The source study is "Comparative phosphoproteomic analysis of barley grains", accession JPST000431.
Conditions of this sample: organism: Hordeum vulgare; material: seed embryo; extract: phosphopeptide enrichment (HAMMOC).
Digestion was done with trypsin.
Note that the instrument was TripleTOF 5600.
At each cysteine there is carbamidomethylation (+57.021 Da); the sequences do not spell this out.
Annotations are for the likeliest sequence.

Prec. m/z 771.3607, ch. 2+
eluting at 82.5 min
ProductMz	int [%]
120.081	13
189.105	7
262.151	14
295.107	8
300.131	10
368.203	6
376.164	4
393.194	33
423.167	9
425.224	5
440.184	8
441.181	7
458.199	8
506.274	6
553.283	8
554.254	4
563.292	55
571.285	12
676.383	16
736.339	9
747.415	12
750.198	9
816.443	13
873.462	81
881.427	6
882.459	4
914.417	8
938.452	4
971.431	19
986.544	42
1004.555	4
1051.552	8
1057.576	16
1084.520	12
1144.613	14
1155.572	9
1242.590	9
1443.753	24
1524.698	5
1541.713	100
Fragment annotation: y2 262.15 | b4 300.13 | y3-NH3 376.16 | y3 393.19 | b6-H2O 440.18 | b6 458.20 | y4 506.27 | b7-NH3 554.25 | y5 563.29 | b7 571.29 | y6 676.38 | y7 747.42 | y8-H3PO4 816.44 | y9-H3PO4 873.46 | y8 914.42 | y9 971.43 | y10-H3PO4 986.54 | b13-H3PO4 1051.55 | y11-H3PO4 1057.58 | y10 1084.52 | y12-H3PO4 1144.61 | y11 1155.57 | y12 1242.59 | p 1541.71
Putative peptide: GGGQSALGS[Phospho]ALGLMSR
ID confidence: secure
Modified residues: phosphorylation on S9
Formula: C59H105N20O24PS
Theoretical neutral mass: 1540.7069 Da
Precursor error: -0.0 ppm
Intensity explained: 80%
Cleavages seen: 11 of 15
Residues whose order the peaks leave open: G1-Q4, S15-R16